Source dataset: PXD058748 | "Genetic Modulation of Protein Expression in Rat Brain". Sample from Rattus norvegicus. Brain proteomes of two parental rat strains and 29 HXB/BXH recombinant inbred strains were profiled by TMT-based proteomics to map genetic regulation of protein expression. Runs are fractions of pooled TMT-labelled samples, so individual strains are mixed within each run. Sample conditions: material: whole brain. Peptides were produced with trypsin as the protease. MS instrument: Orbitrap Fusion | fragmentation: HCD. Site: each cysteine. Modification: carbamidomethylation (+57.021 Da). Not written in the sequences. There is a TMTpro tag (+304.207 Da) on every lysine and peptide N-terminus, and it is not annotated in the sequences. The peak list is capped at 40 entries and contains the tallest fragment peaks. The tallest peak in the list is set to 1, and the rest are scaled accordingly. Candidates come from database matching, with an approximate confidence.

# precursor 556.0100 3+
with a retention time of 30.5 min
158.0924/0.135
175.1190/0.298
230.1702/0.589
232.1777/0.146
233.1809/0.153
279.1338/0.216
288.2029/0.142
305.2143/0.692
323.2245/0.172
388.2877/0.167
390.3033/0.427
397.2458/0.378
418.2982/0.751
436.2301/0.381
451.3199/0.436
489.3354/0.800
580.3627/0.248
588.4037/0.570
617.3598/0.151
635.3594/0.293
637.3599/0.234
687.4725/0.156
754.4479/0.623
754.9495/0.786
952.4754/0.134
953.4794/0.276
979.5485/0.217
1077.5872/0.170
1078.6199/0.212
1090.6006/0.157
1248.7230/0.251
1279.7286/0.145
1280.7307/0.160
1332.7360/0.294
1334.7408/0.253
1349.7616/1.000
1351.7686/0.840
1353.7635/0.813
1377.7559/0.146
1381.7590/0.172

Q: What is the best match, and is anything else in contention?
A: {"IAVVGEGREK": 0.99}

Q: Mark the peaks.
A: {"489.3354": "b2", "418.2982": "b1", "305.2143": "intact tag", "588.4037": "b3", "451.3199": "y1", "390.3033": "a1", "397.2458": "y4^2", "1248.7230": "y9", "580.3627": "y2", "979.5485": "y6", "1078.6199": "y7", "687.4725": "b4"}